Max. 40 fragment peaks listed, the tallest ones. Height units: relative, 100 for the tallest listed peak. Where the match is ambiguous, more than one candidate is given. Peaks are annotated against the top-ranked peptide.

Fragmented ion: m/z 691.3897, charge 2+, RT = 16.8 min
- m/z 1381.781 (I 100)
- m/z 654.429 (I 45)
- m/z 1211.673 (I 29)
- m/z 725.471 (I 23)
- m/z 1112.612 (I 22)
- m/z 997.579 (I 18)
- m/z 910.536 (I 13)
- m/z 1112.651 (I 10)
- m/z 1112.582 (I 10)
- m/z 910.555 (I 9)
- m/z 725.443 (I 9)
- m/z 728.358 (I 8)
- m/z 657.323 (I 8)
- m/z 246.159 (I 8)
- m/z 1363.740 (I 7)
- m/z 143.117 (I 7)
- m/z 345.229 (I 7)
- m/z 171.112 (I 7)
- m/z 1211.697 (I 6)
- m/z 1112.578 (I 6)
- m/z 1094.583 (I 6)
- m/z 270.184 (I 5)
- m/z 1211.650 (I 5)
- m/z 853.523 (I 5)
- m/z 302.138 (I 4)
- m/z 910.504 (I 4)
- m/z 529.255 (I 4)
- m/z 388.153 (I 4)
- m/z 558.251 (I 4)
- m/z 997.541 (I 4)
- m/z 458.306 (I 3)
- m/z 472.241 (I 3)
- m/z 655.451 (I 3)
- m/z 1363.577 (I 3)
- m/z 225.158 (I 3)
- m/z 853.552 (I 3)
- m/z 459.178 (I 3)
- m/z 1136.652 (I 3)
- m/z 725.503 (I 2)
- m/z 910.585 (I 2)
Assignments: y2 246.16; y3 345.23; y4 458.31; y6 654.43; y7 725.47; y8 853.52; y9 910.56; y10 997.58; y11 1112.61; y12 1211.67; b2 171.11; b3 270.18; b5 472.24; b6 529.26; b7 657.32; b8 728.36; b12 1136.65; y11-H2O 1094.58; a2 143.12; precursor 1381.78; VN[+0.9840]S internal 302.14; N[+0.9840]SGQ internal 388.15
Candidates:
1. AVVN[+0.9840]SGQAPVIVAR (very high)
Modified residues: deamidation on N4
Elemental formula: C60H104N18O19
Theoretical neutral mass: 1380.7725 Da
Precursor neutral mass: 1380.765 Da
Order not fixed by the main ion series: A1-V2, P9-V10, A13-R14

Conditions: The sample: organism: Mycobacterium bovis BCG; medium: Sauton medium; extract: SDS-PAGE gel band, in-gel trypsin digest. The proteins underwent trypsin digestion. Spectrometer: TripleTOF 5600.